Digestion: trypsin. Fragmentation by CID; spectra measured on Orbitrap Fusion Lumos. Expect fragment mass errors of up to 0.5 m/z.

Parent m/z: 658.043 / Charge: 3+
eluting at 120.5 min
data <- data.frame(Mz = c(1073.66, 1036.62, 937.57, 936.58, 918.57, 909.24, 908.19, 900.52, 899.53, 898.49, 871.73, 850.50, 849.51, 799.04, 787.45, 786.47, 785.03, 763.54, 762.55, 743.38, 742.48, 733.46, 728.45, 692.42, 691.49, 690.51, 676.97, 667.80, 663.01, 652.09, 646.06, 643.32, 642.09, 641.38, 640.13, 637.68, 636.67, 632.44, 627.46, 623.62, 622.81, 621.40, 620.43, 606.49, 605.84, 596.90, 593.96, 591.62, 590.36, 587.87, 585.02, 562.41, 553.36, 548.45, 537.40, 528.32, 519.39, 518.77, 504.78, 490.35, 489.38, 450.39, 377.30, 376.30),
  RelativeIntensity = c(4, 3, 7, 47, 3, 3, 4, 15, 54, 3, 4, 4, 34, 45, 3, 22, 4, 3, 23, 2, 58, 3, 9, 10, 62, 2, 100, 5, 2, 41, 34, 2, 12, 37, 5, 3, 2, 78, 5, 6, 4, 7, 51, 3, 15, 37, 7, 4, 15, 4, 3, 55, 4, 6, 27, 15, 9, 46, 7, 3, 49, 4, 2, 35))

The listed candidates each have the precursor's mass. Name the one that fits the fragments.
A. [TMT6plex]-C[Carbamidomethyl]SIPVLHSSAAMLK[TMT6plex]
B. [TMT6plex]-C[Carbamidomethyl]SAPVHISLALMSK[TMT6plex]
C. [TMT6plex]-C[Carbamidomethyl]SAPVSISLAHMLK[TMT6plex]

A, sequence [TMT6plex]-C[Carbamidomethyl]SIPVLHSSAAMLK[TMT6plex].

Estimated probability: 99%
Peak identities:
376.30 → y1
489.38 → y2
620.43 → y3
691.49 → y4
762.55 → y5
849.51 → y6
936.58 → y7
1073.66 → y8
537.40 → y8(2+)
593.96 → y9(2+)
590.36 → b3
786.47 → b5
899.53 → b6
1036.62 → b7
518.77 → b7(2+)
605.84 → b9(2+)
641.38 → b10(2+)
676.97 → b11(2+)
742.48 → b12(2+)
799.04 → b13(2+)
918.57 → y7-H2O
553.36 → b8-H2O(2+)
596.90 → b9-H2O(2+)
632.44 → b10-H2O(2+)
528.32 → y8-H2O(2+) or y13(3+)
562.41 → b8(2+) or a3
652.09 → prec-H2O(3+)
377.30 → y1 isotope
490.35 → y2 isotope
621.40 → y3 isotope
692.42 → y4 isotope
763.54 → y5 isotope
787.45 → b5 isotope
850.50 → y6 isotope
900.52 → b6 isotope
937.57 → y7 isotope